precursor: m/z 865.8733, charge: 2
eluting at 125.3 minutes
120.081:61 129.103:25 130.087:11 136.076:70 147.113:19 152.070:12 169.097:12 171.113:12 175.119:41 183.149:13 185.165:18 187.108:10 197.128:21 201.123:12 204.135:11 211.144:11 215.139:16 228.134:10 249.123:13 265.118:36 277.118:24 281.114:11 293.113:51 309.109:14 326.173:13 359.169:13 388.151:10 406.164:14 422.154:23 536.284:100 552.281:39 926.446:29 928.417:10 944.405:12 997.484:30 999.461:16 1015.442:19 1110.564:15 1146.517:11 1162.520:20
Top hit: YEEFFANYDP[Oxidation]YTR
Conf.: tentative, 60%
Other possibilities: none
Neutral mass: 1729.732 Da
Fragment ions:
120.081:61[imm(F)] 129.103:25[unknown] 130.087:11[unknown] 136.076:70[imm(Y)] 147.113:19[unknown] 152.070:12[unknown] 169.097:12[unknown] 171.113:12[unknown] 175.119:41[y1] 183.149:13[unknown] 185.165:18[unknown] 187.108:10[unknown] 197.128:21[unknown] 201.123:12[unknown] 204.135:11[unknown] 211.144:11[unknown] 215.139:16[unknown] 228.134:10[unknown] 249.123:13[internal EF-CO] 265.118:36[a2] 277.118:24[internal EF] 281.114:11[unknown] 293.113:51[b2] 309.109:14[unknown] 326.173:13[unknown] 359.169:13[unknown] 388.151:10[internal EEF-H2O] 406.164:14[internal EEF] 422.154:23[b3] 536.284:100[unknown] 552.281:39[y4] 926.446:29[unknown] 928.417:10[unknown] 944.405:12[y7] 997.484:30[unknown] 999.461:16[unknown] 1015.442:19[y8] 1110.564:15[unknown] 1146.517:11[unknown] 1162.520:20[y9]

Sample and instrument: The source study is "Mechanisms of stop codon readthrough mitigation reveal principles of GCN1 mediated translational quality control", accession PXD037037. Species in the dataset: Caenorhabditis elegans and Homo sapiens. Protein digestion was performed with trypsin. MS2 spectra: HCD, acquired on Q Exactive HF.